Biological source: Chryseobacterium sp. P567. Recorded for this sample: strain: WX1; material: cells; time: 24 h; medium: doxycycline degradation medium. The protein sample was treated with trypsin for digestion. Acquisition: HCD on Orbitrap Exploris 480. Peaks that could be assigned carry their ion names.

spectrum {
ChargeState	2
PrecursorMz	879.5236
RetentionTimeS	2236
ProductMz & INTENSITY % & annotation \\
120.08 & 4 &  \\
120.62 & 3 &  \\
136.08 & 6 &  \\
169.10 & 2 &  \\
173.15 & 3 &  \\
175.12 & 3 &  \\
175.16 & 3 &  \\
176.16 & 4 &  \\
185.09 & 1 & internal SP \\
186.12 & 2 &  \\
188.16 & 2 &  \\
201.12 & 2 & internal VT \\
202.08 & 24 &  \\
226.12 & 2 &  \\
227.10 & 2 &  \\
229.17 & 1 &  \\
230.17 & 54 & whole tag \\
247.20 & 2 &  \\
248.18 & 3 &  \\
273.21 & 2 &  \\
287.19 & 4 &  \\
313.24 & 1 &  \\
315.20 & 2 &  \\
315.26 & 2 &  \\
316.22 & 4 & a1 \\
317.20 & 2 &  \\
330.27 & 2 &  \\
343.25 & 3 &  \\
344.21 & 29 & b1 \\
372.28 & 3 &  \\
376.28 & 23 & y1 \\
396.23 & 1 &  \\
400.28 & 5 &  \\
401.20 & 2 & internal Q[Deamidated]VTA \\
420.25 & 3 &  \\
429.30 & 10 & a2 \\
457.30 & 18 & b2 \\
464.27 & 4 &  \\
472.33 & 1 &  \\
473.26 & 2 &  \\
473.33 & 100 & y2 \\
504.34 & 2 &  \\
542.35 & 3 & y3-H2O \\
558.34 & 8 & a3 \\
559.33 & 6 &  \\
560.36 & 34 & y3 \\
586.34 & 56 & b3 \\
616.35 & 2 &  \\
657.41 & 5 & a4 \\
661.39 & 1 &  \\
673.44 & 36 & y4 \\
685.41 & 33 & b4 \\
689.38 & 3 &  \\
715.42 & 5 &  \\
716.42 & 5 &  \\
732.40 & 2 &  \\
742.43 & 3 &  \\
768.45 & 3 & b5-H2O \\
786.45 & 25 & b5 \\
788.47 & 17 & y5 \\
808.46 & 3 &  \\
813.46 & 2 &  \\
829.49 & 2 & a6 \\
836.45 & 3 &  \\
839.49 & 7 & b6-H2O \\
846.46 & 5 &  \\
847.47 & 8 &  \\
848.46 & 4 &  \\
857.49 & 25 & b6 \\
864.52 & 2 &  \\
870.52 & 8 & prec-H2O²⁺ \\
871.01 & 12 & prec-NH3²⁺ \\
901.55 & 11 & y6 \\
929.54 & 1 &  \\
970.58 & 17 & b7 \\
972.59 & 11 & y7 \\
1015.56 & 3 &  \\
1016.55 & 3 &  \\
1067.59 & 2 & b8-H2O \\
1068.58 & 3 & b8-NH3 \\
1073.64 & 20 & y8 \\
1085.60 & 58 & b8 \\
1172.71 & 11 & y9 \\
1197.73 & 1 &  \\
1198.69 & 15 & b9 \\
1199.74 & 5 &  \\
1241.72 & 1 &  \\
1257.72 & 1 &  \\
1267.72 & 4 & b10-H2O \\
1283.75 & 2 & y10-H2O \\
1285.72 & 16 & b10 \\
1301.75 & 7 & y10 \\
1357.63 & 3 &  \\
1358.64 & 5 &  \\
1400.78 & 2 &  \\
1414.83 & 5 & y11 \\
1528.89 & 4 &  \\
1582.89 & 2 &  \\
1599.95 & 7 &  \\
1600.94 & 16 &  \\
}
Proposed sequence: [TMT6plex]-NLQ[Deamidated]VTALDISPK[TMT6plex]
Match probability: 99%
Intensity explained: 76%
Bonds covered: 11 of 11
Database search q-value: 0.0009
Measured neutral mass: 1757.033 Da
Residues the ladder does not order: none